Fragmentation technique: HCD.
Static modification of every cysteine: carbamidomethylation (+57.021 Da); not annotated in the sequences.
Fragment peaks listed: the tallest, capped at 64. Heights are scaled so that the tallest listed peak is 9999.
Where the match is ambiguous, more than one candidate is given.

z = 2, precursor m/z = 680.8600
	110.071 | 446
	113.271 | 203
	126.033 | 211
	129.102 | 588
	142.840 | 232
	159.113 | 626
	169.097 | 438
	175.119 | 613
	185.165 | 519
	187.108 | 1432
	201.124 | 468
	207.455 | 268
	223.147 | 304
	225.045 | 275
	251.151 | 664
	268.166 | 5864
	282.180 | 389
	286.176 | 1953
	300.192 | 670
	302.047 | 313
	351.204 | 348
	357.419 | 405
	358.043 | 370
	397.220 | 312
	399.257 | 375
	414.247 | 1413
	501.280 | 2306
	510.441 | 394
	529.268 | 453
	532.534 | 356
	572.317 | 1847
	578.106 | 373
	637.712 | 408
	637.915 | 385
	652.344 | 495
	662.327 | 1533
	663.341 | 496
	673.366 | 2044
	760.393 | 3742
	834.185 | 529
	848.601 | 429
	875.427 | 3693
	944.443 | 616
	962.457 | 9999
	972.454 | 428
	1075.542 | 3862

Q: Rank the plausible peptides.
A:
1) VSVLSDSTASPAAR - 99%

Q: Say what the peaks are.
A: 962.457 (y_10), 268.166 (b_3-H2O), 1075.542 (y_11), 760.393 (y_8), 875.427 (y_9), 501.280 (y_5), 673.366 (y_7), 286.176 (b_3), 572.317 (y_6), 187.108 (b_2), 414.247 (y_4), 300.192 (internal SVL), 159.113 (a_2), 944.443 (y_10-H2O), 175.119 (y_1), 201.124 (internal LS), 529.268 (y_11-H2O²⁺), 169.097 (b_2-H2O), 282.180 (internal SVL-H2O), 399.257 (b_4), 397.220 (y_4-NH3)

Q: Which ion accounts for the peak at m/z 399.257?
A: m/z 399.257, ion b_4, the first 4 residues (VSVL), charge 1+.

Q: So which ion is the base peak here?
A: m/z 962.457 corresponds to y_10, i.e. the last 10 residues (SDSTASPAAR), charge 1+.

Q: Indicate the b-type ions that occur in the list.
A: b2, b3 and b4.